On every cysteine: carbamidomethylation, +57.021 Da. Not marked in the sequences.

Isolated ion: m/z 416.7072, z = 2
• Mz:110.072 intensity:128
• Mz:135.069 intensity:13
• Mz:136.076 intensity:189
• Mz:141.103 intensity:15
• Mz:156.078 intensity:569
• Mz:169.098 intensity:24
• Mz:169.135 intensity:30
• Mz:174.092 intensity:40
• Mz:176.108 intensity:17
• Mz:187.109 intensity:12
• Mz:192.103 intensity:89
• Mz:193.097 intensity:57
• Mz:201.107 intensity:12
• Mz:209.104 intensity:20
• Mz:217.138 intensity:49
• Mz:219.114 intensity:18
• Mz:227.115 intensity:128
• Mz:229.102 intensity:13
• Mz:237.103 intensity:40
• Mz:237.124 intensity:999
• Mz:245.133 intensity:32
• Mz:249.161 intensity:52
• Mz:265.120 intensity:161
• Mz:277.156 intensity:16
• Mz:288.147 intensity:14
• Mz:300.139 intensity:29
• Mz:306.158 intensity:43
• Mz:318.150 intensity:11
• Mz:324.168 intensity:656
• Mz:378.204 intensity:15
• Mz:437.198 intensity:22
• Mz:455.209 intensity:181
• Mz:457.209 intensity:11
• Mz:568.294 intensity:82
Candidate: TYIMPAH (confidence 0.98)
Modified residues: none; Formula: C38H57N9O10S; Calculated mass: 831.3949 Da; Mass error: +5.9 ppm; Backbone bonds with an ion: 5 of 6; Taxon: Homo sapiens; Neutral mass: 831.400 Da; Residues the ladder does not order: T1-Y2
Identified fragments: {"156.078": "y1", "227.115": "y2", "324.168": "y3", "455.209": "y4", "568.294": "y5", "265.120": "b2", "378.204": "b3", "209.104": "y2-H2O", "306.158": "y3-H2O", "437.198": "y4-H2O", "237.124": "a2", "141.103": "int(PA-CO)", "169.098": "int(PA)", "201.107": "int(MP-CO)", "217.138": "int(IM-CO)", "229.102": "int(MP)", "245.133": "int(IM)", "249.161": "int(YI-CO)", "277.156": "int(YI)", "300.139": "int(MPA)", "110.072": "immonium H", "136.076": "immonium Y"}

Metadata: The sample derives from Homo sapiens. MS2 fragmentation method: HCD.